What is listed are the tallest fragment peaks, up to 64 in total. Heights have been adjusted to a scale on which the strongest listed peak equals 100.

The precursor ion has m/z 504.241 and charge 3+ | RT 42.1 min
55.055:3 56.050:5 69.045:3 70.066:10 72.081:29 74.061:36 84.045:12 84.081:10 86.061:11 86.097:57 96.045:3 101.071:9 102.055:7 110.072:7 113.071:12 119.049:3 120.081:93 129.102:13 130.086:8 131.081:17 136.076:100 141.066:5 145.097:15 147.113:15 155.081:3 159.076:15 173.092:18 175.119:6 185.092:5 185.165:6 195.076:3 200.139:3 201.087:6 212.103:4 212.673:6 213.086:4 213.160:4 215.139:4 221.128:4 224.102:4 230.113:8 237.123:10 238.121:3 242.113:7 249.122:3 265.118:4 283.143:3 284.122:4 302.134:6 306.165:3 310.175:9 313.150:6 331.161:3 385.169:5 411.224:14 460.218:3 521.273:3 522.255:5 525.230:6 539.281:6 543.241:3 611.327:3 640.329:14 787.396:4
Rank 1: GTTAETYFTQTYK
Probability: 0.99
Alternatives: none
Chemical formula: C68H99N15O24 | Backbone bonds with an ion: 8 of 12
Annotated peaks:
y1 147.11
y1++ 74.06
y2 310.18
y3 411.22
y4 539.28
y5 640.33
y6 787.40
b2 159.08
b4 331.16
y1-H2O 129.10
y1-NH3 130.09
y4-H2O 521.27
y4-NH3 522.26
b2-H2O 141.07
b3-H2O 242.11
b4-H2O 313.15
b6-H2O 543.24
a2 131.08
int. TA-CO 145.10
int. TA-H2O 155.08
int. TA 173.09
int. AE 201.09
int. TQ-H2O 212.10
int. FT-CO 221.13
int. TQ 230.11
int. TY-CO 237.12
int. FT 249.12
int. TY 265.12
int. TAE-H2O 284.12
int. TAE 302.13
immonium E-H2O 84.05
immonium K-NH3 84.08
immonium Q 101.07
immonium E 102.06
immonium F 120.08
immonium Y 136.08

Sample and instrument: This one is from Fructobacillus tropaeoli. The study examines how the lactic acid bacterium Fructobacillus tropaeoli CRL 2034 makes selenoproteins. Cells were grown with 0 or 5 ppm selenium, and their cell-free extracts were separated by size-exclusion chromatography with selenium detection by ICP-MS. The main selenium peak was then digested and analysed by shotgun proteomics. Cell-free extract separated by SEC (Superdex 200) with ICP-MS detection of Se; main peak collected, reduced (DTT), alkylated (iodoacetamide), trypsin digested on filter; nanoLC C18 90 min gradient, Q Exactive HF MS/MS. Enzyme used for proteolysis: trypsin. These are HCD spectra acquired on Q Exactive HF.